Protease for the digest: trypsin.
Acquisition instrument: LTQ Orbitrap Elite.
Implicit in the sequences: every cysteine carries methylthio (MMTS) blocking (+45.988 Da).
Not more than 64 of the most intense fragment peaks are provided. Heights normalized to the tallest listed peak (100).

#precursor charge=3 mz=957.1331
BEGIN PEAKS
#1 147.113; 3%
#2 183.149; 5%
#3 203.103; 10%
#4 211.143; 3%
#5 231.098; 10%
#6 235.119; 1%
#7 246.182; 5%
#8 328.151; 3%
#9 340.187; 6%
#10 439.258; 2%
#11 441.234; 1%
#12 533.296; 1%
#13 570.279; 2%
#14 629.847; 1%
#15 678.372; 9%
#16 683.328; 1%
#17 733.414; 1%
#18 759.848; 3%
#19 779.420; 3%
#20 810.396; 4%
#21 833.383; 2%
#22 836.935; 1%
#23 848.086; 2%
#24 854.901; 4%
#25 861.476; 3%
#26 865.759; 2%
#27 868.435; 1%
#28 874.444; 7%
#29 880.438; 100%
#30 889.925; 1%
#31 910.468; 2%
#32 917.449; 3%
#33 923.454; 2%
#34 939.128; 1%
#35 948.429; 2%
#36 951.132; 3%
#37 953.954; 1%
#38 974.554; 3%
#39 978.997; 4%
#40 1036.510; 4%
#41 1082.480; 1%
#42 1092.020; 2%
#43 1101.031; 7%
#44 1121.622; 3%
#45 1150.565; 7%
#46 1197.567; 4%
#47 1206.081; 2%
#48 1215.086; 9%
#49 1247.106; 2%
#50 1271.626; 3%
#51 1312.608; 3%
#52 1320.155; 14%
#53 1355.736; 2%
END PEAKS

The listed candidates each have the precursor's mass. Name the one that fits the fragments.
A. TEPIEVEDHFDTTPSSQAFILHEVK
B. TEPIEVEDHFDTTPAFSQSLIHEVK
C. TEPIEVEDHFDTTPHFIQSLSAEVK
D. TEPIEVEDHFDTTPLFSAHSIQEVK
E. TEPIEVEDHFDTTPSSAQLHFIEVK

C (TEPIEVEDHFDTTPHFIQSLSAEVK). b and y ions with a match: 20 for A, 20 for B, 26 for C, 20 for D and 20 for E.

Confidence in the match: confident
Assigned peaks: {"147.113": "y1", "183.149": "internal-PI-CO", "203.103": "a2", "211.143": "internal-PI", "231.098": "b2", "235.119": "internal-PH", "246.182": "y2", "328.151": "b3", "340.187": "internal-EPI", "439.258": "internal-PIEV", "441.234": "b4", "533.296": "y5", "570.279": "b5", "629.847": "y11++", "678.372": "y12++", "683.328": "internal-PIEVED", "733.414": "y7", "779.420": "y14++", "836.935": "y15++", "848.086": "y22+++", "861.476": "y8", "880.438": "y23+++", "910.468": "y16++", "923.454": "y24+++", "948.429": "b16++", "951.132": "precursor-H2O+++", "974.554": "y9", "978.997": "y17++", "1036.510": "y18++", "1092.020": "y19-H2O++", "1101.031": "y19++", "1121.622": "y10", "1150.565": "y20++", "1206.081": "y21-H2O++", "1215.086": "y21++", "1271.626": "y22++", "1312.608": "b23++", "1320.155": "y23++", "1355.736": "y12"}